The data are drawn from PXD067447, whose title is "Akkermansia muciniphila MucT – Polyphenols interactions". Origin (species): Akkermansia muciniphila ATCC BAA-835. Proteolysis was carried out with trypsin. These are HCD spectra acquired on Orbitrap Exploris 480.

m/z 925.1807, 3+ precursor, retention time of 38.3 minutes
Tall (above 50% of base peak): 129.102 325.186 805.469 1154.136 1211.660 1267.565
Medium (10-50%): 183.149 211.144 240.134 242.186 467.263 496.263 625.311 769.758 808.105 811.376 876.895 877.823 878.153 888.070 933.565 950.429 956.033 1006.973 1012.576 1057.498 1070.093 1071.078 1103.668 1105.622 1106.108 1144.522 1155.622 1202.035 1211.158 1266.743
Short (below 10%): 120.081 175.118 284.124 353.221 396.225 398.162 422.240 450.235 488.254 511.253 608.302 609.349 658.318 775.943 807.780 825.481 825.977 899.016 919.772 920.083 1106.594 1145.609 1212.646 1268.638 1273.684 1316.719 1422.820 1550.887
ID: AAPINPADINFVQGVYGLKPVLPHSR, 0.99
PTMs: none
Cleavages seen: 19 of 25
Protein: enoyl-[acyl-carrier-protein] reductase (Amuc_1190, B2URD0)
Position in protein: 41-66
Residues whose order the peaks leave open: G14-V15, G17-L18, P20-V21, P23-S25
Peak identities: 175.12 -> y1, 496.26 -> y4, 609.35 -> y5, 805.47 -> y7, 933.57 -> y8, 1103.67 -> y10, 1266.74 -> y11, 1422.82 -> y13, 1550.89 -> y14, 775.94 -> y14++, 825.48 -> y15++, 899.02 -> y16++, 956.03 -> y17++, 1012.58 -> y18++, 1070.09 -> y19++, 1105.62 -> y20++, 1154.14 -> y21++, 1211.16 -> y22++, 877.82 -> y24+++, 240.13 -> b3, 353.22 -> b4, 467.26 -> b5, 1145.61 -> y21-NH3++, 450.24 -> b5-NH3, 284.12 -> int PAD, 325.19 -> int PIN, 396.23 -> int APIN, 422.24 -> int PINP, 511.25 -> int PADIN, 608.30 -> int PINPAD, 658.32 -> int PADINF, 120.08 -> imm F, 825.98 -> y15++ M+1, 878.15 -> y24+++ M+1, 1211.66 -> y22++ M+1